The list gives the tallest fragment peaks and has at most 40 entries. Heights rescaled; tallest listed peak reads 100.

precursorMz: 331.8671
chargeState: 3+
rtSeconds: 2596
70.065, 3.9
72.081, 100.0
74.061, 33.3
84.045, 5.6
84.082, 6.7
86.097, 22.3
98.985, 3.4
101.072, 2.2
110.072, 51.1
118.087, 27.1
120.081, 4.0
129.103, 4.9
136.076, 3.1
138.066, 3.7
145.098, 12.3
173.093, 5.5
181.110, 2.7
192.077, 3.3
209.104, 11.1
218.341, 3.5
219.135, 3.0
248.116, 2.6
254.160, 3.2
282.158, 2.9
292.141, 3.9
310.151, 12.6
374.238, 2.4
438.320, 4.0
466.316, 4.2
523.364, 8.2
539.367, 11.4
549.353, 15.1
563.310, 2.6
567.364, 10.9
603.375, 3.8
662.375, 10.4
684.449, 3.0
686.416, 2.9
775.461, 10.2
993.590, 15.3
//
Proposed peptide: TAHPRVLTV
Estimated confidence: secure, 99%
Mods: none
Elemental formula: C44H76N14O12
Theoretical neutral mass: 992.5767 Da
Precursor mass error: +2.8 ppm
Intensity explained: 79%
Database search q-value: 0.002
Protein: TATA box-binding protein-associated factor RNA polymerase I subunit C (TAF1C, Q15572)
Residues: 394-402
Organism: Homo sapiens
Neutral mass: 992.579 Da
Order not shown by the fragments: T1-A2, P4-R5
Peak assignments:
- immonium P, 70.065
- immonium V, 72.081
- a1, 74.061
- immonium L/I, 86.097
- immonium H, 110.072
- y1, 118.087
- a2, 145.098
- b2, 173.093
- internal AH-CO, 181.110
- internal AH, 209.104
- y2, 219.135
- internal PR, 254.160
- b5²⁺, 282.158
- b3-H2O, 292.141
- b3, 310.151
- internal PRVL, 466.316
- b5, 563.310
- internal PRVLT, 567.364
- b6, 662.375
- y6, 684.449
- b7, 775.461
- p, 993.590

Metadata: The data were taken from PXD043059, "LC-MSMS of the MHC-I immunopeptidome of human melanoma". Sampled organism(s): Homo sapiens. Sample details: extract: MHC class I immunoprecipitated peptides. Enzyme field: none; sample not digested. The spectra were recorded on orbitrap.